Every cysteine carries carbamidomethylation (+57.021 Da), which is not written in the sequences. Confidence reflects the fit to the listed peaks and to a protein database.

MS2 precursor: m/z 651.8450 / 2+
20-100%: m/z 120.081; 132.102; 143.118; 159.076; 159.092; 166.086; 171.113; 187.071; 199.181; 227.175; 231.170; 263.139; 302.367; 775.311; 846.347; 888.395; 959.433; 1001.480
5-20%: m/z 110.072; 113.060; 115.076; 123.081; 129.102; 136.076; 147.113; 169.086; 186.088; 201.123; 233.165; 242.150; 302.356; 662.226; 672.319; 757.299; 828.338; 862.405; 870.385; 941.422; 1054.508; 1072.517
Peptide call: LIGGDSETDLAVL
Est. probability: 0.99
Modified residues: none
Formula: C56H95N13O22
Mass error: +3.1 ppm
Intensity explained: 39%
Neutral mass: 1301.675 Da
Stretches of unproven order: G3-E7, T8-D9
Peak annotations: 132.10: y1 +L, 231.17: y2 +V, 227.18: b2 +LI, 672.32: b7, 888.40: b9 +TD, 1001.48: b10 +L, 1072.52: b11 +A, 870.39: b9-H2O, 1054.51: b11-H2O, 199.18: a2

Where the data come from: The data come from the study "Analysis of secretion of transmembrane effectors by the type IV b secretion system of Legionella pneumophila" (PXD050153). The biological source of the sample is Legionella pneumophila. Proteolysis was carried out with trypsin. Acquired on Q Exactive with HCD.